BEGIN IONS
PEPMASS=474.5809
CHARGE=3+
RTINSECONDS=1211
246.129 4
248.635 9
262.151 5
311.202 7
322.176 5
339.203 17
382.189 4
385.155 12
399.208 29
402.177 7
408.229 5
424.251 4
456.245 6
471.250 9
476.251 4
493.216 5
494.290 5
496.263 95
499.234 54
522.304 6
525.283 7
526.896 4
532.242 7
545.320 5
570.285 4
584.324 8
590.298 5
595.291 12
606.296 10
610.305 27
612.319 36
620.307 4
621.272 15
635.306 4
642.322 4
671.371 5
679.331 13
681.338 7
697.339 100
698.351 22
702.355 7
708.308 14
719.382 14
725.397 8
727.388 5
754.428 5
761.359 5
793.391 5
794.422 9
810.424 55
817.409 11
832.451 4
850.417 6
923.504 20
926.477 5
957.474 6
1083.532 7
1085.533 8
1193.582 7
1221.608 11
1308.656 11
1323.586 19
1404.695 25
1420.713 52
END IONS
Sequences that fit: {"PQIC[Carbamidomethyl]LLSNPHSR": 0.98}
Modified residues: carbamidomethylation on C4
Elemental formula: C60H100N20O18S
Calculated monoisotopic mass: 1420.7245 Da
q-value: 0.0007
Protein: Ephexin-1 (Ngef, Q8CHT1)
Taxon: Mus musculus
Annotated peaks: 248.635 is y4^2+, 262.151 is y2, 322.176 is b3-NH3, 339.203 is b3, 399.208 is y3, 496.263 is y4, 499.234 is b4, 584.324 is a5, 590.298 is y10-NH3^2+, 595.291 is b5-NH3, 610.305 is y5, 612.319 is b5, 679.331 is y6-H2O, 697.339 is y6, 725.397 is b6, 793.391 is y7-NH3, 794.422 is b7-H2O, 810.424 is y7, 923.504 is y8, 926.477 is b8, 1083.532 is y9

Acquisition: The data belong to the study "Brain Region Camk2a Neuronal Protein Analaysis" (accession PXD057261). The sample under study is from Mus musculus. Brain tissue sonicated in urea/SDS lysis buffer, lipid and nucleic acid removal, pre-clearing, enrichment of azide-labelled proteins on DBCO agarose beads, digestion, desalting; nanoElute C18 25 cm, 32 min gradient, timsTOF Pro DDA-PASEF. Sample conditions: extract: BONCAT-labelled protein enrichment (DBCO beads). Peptides were generated by digestion with trypsin. Instrument for these spectra: timsTOF Pro.